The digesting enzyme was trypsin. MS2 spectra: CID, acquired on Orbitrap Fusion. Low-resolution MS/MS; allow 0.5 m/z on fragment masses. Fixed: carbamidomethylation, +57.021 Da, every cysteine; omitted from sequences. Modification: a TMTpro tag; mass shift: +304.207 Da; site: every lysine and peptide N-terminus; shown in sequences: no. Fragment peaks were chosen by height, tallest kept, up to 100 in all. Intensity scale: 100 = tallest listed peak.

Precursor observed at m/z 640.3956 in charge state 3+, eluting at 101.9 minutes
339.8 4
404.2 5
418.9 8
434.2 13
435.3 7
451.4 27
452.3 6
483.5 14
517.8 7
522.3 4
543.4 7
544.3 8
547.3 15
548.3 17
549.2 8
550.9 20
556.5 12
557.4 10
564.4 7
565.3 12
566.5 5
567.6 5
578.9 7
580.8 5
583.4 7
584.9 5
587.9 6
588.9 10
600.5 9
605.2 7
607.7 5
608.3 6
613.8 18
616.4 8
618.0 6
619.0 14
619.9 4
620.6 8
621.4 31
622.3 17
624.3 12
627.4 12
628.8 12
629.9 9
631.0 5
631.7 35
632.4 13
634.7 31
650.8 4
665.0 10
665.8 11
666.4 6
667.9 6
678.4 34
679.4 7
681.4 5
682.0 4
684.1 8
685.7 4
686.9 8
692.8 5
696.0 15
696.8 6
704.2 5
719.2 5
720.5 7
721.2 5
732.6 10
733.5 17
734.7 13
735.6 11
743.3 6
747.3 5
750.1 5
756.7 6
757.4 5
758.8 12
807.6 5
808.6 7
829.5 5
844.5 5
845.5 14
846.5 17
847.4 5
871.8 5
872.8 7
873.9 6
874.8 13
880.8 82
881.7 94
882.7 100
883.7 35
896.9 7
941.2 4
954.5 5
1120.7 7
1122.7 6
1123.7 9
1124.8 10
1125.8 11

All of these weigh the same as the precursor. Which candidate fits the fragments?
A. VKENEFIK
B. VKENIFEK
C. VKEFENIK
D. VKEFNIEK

C, VKEFENIK. Looking at matched b and y ions, we get 10 for A, 8 for B, 13 for C and 11 for D.

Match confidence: high
Labelled peaks: b(2)++ at 418.9; y(1)-NH3+ at 434.2; y(1)+ at 451.4; y(1)+ M+1 at 452.3; b(3)++ at 483.5; y(2)-NH3+ at 547.3; y(2)+ at 564.4; b(5)++ at 621.4; p-H2O+++ at 634.7; y(3)+ at 678.4; y(3)+ M+1 at 679.4; y(7)++ at 758.8; y(4)+ at 807.6; a(2)+ at 808.6; y(5)+ at 954.5